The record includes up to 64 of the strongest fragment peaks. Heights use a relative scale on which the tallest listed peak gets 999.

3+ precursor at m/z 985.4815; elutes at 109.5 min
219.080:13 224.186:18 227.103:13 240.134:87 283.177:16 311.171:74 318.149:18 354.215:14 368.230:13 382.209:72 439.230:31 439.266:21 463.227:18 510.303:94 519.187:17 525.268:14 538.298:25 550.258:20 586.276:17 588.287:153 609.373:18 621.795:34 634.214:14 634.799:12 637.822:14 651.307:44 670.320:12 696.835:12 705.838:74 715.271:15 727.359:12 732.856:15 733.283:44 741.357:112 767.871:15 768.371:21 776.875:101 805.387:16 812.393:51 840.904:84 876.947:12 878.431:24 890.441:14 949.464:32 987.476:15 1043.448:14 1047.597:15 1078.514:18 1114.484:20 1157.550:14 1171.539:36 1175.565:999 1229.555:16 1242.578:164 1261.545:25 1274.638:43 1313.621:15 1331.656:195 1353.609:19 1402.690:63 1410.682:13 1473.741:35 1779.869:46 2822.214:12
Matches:
* AM[Oxidation]DGGADVKPAAAAPAAAAGVPEANITSGGSSR (confident, 99%)
Modified residues: oxidation on M2
Intensity explained: 86%
Backbone bonds with an ion: 19 of 32
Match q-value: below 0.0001
Taxon: Drosophila melanogaster
Labelled peaks:
463.227 y5
550.258 y6
651.307 y7
878.431 y9
949.464 y10
1078.514 y11
1175.565 y12
588.287 y12++
1274.638 y13
637.822 y13++
1331.656 y14
1402.690 y15
1473.741 y16
219.080 b2
519.187 b6
634.214 b7
733.283 b8
1171.539 b13
586.276 b13++
1242.578 b14
621.795 b14++
670.320 b15++
705.838 b16++
741.357 b17++
776.875 b18++
812.393 b19++
840.904 b20++
1779.869 b21
890.441 b21++
1157.550 y12-H2O
715.271 b8-H2O
696.835 b16-H2O++
767.871 b18-H2O++
227.103 int PE
240.134 int PAA
311.171 int PAAA
368.230 int KPAA
382.209 int PAAAA
439.230 int PAAAAG
525.268 int PEANI
768.371 b18-H2O++ iso1

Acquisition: The sample was sourced from Drosophila melanogaster. The sample: strain: S2R+; material: cells; genotype: control knockdown (lacZ dsRNA). The protease used was trypsin. Instrument: Q Exactive Plus, HCD.